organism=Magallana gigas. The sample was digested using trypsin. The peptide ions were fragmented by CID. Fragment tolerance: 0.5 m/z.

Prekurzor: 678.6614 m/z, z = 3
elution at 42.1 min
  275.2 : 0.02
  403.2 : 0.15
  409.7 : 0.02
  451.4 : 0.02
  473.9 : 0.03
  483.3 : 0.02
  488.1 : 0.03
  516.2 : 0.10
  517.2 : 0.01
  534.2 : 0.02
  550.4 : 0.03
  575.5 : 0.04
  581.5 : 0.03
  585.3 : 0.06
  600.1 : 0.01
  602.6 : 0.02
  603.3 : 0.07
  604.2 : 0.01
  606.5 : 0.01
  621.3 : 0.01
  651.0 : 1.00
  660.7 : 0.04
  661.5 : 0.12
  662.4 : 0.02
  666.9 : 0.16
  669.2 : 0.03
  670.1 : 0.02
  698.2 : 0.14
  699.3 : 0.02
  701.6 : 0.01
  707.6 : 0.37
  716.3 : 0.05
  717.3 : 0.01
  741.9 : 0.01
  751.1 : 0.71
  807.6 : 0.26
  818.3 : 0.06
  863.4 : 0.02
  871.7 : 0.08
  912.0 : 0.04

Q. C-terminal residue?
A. Lysine, i.e. K.

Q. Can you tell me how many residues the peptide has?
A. 17 amino acid residues.

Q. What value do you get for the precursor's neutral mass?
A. 2032.962 Da, from (m/z − 1.00728) × 3.

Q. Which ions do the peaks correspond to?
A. y(7) = 818.3; y(8)²⁺ +K = 473.9; y(11)²⁺ +PQE = 651.0; y(12)²⁺ +I = 707.6; y(13)²⁺ +S = 751.1; y(14)²⁺ +L = 807.6; y(15)²⁺ +Q = 871.7; y(15)³⁺ = 581.5; y(12)-H2O²⁺ = 698.2; b(3)-H2O = 403.2; b(4)-H2O = 516.2; b(5)-H2O = 603.3; b(6)-H2O = 716.3; b(4)-H2O 13C = 517.2; b(5)-H2O 13C = 604.2; b(6)-H2O 13C = 717.3

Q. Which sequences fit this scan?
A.
1. EYQLSIPQEKPDSEENK 99%

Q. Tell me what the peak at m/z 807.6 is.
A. m/z 807.6: y(14)²⁺, the last 14 residues (LSIPQEKPDSEENK), charge 2+.

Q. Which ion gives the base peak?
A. m/z 651.0 is labelled y(11)²⁺, which refers to the last 11 residues (PQEKPDSEENK), charge 2+.

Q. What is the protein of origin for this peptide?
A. Ig-like domain-containing protein (A0A8W8MCK3), residues 356 to 372.